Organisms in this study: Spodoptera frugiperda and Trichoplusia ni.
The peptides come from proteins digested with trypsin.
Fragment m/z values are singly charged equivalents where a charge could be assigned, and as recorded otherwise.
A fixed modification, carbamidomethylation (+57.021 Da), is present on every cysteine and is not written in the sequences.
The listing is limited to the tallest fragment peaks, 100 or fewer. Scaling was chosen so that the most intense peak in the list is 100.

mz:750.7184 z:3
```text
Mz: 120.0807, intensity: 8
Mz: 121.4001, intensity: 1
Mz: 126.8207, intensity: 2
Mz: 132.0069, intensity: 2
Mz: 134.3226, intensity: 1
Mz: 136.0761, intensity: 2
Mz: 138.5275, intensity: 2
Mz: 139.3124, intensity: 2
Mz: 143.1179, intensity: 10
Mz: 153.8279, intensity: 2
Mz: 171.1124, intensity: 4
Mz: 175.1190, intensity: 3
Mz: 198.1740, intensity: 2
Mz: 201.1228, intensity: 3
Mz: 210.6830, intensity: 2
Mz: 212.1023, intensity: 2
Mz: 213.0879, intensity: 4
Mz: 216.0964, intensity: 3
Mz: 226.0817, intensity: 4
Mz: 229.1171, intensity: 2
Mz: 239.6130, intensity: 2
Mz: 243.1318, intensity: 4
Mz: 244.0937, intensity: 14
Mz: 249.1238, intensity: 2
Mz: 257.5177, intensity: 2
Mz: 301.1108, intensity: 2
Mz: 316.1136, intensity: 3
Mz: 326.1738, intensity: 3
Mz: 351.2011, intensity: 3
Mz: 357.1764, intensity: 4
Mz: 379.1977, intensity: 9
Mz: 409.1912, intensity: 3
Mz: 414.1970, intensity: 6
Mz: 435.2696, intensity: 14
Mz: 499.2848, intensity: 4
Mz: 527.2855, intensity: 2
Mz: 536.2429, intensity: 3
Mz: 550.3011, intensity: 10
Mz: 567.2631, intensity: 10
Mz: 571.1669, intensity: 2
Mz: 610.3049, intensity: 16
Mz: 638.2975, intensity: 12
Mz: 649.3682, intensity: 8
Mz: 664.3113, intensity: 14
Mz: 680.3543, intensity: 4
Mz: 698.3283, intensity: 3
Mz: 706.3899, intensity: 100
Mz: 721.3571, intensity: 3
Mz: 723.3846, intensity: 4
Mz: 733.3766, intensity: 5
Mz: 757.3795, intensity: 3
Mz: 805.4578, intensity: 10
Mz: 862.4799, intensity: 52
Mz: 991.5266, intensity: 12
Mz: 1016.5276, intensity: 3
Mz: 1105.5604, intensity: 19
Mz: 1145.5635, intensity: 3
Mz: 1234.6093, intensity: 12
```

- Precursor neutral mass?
  2249.133 Da = 3 × (m/z − 1.00728).

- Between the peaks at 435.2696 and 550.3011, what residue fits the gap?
  That is a gap of 115.0315, so it matches aspartate (D) (residue mass 115.0269).

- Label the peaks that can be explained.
  m/z 175.1190: y(1) +R
m/z 435.2696: y(3) +LF
m/z 550.3011: y(4) +D
m/z 649.3682: y(5) +V
m/z 706.3899: y(6) +G
m/z 805.4578: y(7) +V
m/z 862.4799: y(8) +G
m/z 991.5266: y(9) +E
m/z 1105.5604: y(10) +N
m/z 1234.6093: y(11) +E
m/z 171.1124: b(2) +GI
m/z 414.1970: b(4) +QD
m/z 527.2855: b(5) +L
m/z 1016.5276: b(9)
m/z 1145.5635: b(10) +E
m/z 143.1179: a(2)
m/z 499.2848: a(5)
m/z 201.1228: internal DL-CO
m/z 216.0964: internal QD-CO
m/z 229.1171: internal DL
m/z 244.0937: internal QD
m/z 249.1238: internal TF
m/z 357.1764: internal IQD
m/z 120.0807: F immonium

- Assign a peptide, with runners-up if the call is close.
  GIQDLQTFLENEGVGVDLFR (confidence 99%)